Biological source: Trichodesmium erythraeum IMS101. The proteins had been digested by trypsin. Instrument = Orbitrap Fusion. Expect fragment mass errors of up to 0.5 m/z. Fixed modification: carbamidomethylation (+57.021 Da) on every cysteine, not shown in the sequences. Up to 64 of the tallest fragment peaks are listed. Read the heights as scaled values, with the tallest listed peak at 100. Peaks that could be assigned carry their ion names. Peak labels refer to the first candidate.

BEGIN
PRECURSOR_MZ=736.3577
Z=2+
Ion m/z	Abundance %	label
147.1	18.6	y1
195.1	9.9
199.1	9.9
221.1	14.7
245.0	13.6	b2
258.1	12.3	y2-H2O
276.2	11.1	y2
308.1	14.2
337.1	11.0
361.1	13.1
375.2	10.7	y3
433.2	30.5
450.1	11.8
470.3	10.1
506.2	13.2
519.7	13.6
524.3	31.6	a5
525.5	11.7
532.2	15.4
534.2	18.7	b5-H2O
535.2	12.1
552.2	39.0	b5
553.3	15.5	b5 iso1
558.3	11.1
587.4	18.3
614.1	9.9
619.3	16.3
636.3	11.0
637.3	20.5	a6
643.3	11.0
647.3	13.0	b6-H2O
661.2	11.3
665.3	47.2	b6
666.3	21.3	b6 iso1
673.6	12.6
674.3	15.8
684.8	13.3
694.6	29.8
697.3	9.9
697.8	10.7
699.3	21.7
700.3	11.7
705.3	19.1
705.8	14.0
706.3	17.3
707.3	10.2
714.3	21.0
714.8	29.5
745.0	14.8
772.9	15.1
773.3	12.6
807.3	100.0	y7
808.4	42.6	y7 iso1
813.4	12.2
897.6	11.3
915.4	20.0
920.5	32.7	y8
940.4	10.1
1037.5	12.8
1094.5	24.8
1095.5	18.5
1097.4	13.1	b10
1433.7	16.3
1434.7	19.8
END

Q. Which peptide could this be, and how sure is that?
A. EDIGHLPGYDVEK (very strong)

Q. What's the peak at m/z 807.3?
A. m/z 807.3 represents y7, namely the last 7 residues (PGYDVEK), charge 1+.

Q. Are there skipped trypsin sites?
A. Missed sites: 0.